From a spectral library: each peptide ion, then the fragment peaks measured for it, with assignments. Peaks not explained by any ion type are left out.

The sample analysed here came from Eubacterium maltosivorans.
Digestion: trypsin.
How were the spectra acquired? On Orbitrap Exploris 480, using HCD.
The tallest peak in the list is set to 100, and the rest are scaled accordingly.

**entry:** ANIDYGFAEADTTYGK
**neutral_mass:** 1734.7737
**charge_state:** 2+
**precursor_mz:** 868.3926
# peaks
129.1024, 11 [y1-H2O]
136.0753, 20 [imm. Y]
169.0605, 14 [b2-NH3]
186.0871, 100 [b2]
204.1341, 19 [y2]
299.1702, 16 [b3]
367.1981, 10 [y3]
397.1720, 16 [b4-NH3]
414.1972, 22 [b4]
468.2482, 13 [y4]
569.2934, 24 [y5]
684.3169, 15 [y6]
755.3569, 20 [y7]
884.3975, 24 [y8]
955.4435, 52 [y9]
1102.5060, 19 [y10]
1159.5237, 75 [y11]
1322.5776, 25 [y12]
1323.5900, 26 [y12 13C]
1437.6187, 26 [y13]
1438.6249, 29 [y13 13C]
$$$$
Confidence: 0.99

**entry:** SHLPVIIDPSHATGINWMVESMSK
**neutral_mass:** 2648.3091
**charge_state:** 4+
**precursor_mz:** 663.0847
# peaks
104.0530, 23 [imm. M]
129.1018, 7 [y1-H2O]
147.1123, 4 [y1]
159.0914, 94 [imm. W]
169.1335, 4 [int. PV-CO]
197.1279, 6 [int. PV]
216.1318, 5 [y2-H2O]
225.0978, 74 [b2]
234.1432, 17 [y2]
310.2126, 7 [int. LPV]
320.1699, 5 [b3-H2O]
338.1818, 100 [b3]
340.6686, 5 [y6++]
365.1823, 5 [y3]
452.2159, 25 [y4]
490.7106, 4 [y8-NH3++]
534.2968, 18 [b5]
551.2550, 4 [int. PSHATG]
563.2505, 8 [y5-H2O]
581.2583, 43 [y5]
647.3849, 14 [b6]
680.3270, 86 [y6]
713.3774, 11 [b14++]
769.9193, 6 [b15++]
811.3672, 31 [y7]
826.9423, 41 [b16++]
875.4961, 10 [b8]
879.3932, 6 [y16-NH3++]
919.9852, 7 [b17++]
997.4389, 11 [y8]
$$$$
Confidence: 0.99

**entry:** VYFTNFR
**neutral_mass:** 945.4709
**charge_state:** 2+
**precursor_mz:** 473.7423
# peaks
120.0806, 7 [imm. F]
136.0754, 55 [imm. Y]
175.1184, 5 [y1]
235.1437, 50 [a2]
263.1390, 12 [b2]
283.1415, 3 [int. YF-CO]
311.1385, 4 [int. YF]
363.1661, 2 [int. FTN]
436.2301, 6 [y3]
537.2774, 29 [y4]
666.3325, 4 [y5-H2O]
667.3218, 3 [y5-NH3]
684.3441, 100 [y5]
847.4069, 32 [y6]
$$$$
Confidence: 0.99